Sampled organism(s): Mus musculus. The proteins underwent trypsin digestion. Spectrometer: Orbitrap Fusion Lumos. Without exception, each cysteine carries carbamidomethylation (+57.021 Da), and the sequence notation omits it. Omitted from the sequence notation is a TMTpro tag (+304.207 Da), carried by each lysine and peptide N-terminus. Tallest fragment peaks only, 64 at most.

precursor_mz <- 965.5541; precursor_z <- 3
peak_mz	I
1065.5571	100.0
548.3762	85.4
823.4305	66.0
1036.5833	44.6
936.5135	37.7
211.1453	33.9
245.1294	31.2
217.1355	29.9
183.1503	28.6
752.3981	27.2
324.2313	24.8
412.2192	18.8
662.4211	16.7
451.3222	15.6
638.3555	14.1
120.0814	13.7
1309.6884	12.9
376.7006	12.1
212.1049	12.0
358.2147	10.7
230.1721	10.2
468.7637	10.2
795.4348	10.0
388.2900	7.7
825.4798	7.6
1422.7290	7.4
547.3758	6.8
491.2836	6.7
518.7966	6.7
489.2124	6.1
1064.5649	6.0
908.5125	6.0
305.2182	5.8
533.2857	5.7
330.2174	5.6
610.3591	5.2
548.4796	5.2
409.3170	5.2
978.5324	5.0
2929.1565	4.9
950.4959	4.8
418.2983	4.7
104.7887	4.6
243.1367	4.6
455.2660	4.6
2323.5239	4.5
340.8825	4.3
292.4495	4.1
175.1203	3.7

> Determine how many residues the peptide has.
20 amino acid residues.

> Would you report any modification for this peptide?
None.

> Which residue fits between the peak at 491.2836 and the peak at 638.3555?
The interval measures 147.0719 and matches phenylalanine (F), residue mass 147.0684.

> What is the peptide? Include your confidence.
EGFNALEPFLPILIPNYNPK
Assignment confidence: very strong, 99%
Runners-up: none

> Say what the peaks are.
  451.32 y1
  548.38 y2
  662.42 y3
  825.48 y4
  1036.58 y6
  518.80 y6(2+)
  491.28 b2
  638.36 b3
  752.40 b4
  823.43 b5
  936.51 b6
  1065.56 b7
  1309.69 b9
  610.36 a3
  795.43 a5
  183.15 LP-CO internal
  211.15 LP internal
  212.10 PN internal
  217.14 PF-CO internal
  243.14 LE internal
  245.13 PF internal
  324.23 LPI internal
  358.21 PFL internal
  455.27 PFLP internal
  489.21 PNYN internal
  120.08 Imm-F
  305.22 intact tag